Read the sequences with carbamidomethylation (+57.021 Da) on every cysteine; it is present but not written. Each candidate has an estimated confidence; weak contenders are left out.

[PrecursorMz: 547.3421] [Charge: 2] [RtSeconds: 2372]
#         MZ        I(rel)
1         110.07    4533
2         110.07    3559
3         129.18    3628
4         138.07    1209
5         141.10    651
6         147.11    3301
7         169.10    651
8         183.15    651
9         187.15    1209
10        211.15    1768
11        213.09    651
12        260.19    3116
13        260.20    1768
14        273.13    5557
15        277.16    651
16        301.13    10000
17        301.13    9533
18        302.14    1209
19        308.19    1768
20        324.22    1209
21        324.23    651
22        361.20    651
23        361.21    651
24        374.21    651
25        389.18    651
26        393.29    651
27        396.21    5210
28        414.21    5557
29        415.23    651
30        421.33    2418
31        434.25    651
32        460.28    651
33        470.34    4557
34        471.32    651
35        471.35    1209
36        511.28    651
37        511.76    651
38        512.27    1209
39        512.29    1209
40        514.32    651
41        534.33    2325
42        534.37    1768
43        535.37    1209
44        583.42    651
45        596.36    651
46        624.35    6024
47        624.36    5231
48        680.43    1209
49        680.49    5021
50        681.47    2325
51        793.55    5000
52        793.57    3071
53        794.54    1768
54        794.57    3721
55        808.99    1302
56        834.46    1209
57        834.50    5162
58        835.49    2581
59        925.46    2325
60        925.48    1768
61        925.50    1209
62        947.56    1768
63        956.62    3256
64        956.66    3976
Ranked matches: {"HYLPLPIIK": 0.99}
Modifications: none; Formula: C55H88N12O11; Calculated monoisotopic mass: 1092.6696 Da; Intensity explained: 50%; Backbone bonds with an ion: 8 of 8; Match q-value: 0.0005; Precursor neutral mass: 1092.670 Da
Peak annotations: y1 147.11, y2 260.19, y4 470.34, y5 583.42, y6 680.49, y7 793.55, y8 956.62, b2 301.13, b3 414.21, b4 511.28, b5 624.35, b6++ 361.21, b7 834.50, b8 947.56, b3-H2O 396.21, a2 273.13, a5 596.36, internal LP-CO 183.15, internal LP 211.15, internal YL 277.16, internal PLP 308.19, internal LPL 324.22, imm. H 110.07

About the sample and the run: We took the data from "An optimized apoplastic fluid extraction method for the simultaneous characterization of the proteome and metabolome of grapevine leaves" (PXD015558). The sample analysed here came from Vitis vinifera. Digestion enzyme: trypsin. Measured on TripleTOF 6600.